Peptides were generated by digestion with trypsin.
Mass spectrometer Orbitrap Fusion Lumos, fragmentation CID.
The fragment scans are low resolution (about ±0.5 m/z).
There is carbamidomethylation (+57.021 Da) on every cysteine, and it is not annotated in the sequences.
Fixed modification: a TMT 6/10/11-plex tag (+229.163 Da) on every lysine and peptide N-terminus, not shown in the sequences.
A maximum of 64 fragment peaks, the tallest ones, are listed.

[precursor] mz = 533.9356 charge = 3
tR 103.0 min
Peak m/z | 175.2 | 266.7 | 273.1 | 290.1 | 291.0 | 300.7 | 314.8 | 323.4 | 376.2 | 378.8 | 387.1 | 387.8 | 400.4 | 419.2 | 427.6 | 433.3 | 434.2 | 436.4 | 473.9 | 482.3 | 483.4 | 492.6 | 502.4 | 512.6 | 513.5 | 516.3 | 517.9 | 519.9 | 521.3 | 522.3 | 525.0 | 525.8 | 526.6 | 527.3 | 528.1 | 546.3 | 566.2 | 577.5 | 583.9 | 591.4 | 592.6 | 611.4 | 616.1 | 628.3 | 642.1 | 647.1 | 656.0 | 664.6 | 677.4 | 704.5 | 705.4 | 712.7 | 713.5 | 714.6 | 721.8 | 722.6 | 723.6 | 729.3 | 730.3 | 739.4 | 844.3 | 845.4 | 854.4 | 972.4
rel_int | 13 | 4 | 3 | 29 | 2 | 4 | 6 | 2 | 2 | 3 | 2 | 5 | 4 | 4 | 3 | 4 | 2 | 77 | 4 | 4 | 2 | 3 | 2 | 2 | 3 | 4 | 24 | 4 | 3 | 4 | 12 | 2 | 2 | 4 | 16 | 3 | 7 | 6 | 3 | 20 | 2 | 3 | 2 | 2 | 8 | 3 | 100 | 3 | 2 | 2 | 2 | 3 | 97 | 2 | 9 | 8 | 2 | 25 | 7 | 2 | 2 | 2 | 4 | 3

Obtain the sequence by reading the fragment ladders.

The neutral mass of the precursor (m/z 533.9356, 3+) is 1598.785 Da.

Stepping through the y ions from the C-terminus, beginning from water plus a proton (19.018):
y1 175.2: +156.2 = R
y2 290.1: +114.9 = D
y3 419.2: +129.1 = E
y4 566.2: +147.0 = F
y5 729.3: +163.1 = Y
y6 844.3: +115.0 = D
y7 972.4: +128.1 = Q
How far from the last y ion to MH+? 627.4 = a gap of unknown composition

Combined: [627.4 Da]QDYFEDR. These steps give only the mass of each gap.

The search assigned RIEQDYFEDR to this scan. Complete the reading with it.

- [TMT6plex]-RIE: calculated 627.391, observed 627.4
Peptide mass: 1598.789 Da (calculated).

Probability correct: 0.99
Interpreted peaks:
175.2,y1
273.1,y2-NH3
290.1,y2
419.2,y3
436.4,b5++
517.9,b6++
528.1,prec-H2O+++
566.2,y4
591.4,b7++
611.4,b3-NH3
628.3,b3
656.0,b8++
713.5,b9++
729.3,y5
730.3,y5 M+1
739.4,b4-NH3
844.3,y6
972.4,y7